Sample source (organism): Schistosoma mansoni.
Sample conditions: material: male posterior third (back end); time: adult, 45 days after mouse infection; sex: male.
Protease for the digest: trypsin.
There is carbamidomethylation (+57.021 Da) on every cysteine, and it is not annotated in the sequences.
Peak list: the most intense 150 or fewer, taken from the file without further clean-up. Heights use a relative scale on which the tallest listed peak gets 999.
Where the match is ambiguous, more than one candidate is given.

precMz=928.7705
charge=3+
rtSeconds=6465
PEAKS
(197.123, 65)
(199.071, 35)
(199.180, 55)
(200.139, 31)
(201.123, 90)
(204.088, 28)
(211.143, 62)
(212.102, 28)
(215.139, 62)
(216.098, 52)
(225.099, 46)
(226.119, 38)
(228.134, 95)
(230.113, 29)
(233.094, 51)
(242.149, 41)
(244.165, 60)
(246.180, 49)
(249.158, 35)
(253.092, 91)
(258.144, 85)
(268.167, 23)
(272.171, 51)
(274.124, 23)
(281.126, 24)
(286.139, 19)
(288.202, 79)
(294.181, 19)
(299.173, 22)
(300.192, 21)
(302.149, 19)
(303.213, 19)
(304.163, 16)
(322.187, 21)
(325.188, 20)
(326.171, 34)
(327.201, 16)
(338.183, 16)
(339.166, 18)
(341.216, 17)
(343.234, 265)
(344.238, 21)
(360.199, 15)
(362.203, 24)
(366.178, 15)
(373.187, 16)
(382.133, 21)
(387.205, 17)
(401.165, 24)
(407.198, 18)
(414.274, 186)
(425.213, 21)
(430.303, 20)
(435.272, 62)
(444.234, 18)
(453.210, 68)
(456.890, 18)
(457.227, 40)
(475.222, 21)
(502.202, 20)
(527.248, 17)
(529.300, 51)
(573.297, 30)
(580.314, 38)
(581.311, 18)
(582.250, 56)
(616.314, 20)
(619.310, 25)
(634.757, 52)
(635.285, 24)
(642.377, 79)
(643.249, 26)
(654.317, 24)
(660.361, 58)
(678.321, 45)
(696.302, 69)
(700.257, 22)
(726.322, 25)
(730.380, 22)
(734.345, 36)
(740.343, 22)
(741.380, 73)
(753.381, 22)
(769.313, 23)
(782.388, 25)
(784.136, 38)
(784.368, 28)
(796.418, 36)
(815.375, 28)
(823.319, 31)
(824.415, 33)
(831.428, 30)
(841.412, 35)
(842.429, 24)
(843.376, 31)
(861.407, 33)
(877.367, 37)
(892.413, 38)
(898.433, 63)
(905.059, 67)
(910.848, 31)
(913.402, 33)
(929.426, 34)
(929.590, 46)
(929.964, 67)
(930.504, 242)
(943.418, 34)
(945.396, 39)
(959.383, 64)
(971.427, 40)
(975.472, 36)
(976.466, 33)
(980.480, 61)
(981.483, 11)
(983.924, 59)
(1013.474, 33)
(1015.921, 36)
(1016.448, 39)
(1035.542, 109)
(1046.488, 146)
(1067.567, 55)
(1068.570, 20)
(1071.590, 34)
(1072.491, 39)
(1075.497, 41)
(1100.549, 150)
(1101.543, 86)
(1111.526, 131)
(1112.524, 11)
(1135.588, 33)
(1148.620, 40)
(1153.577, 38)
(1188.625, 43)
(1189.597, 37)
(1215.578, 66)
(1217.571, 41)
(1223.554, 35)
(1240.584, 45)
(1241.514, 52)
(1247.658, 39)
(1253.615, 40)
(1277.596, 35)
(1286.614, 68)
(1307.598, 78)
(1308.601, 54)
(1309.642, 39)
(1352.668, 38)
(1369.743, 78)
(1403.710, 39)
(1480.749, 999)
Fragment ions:
- 246.180: y2+
- 343.234: y3+
- 414.274: y4+
- 529.300: y5+
- 642.377: y6+
- 1369.743: y13+
- 201.123: b2+
- 453.210: b4+
- 582.250: b5+
- 696.302: b6+
- 843.376: b7+
- 971.427: b8+
- 634.757: b10++
- 823.319: b13++
- 898.433: y16-H2O++
- 425.213: a4+
- 344.238: y3+ isotope
Potential peptides: {"SIDHENFQCHM[Oxidation]TEDGVLILDAPVK": 0.99}
Modified residues: oxidation on M11
Elemental formula: C119H186N32O41S2
Theoretical neutral mass: 2783.2895 Da
Intensity explained: 16%
Source protein: Putative heat shock protein (G4V8X9)
Position in protein: 309-332
Taxon: Schistosoma mansoni
Precursor neutral mass: 2783.290 Da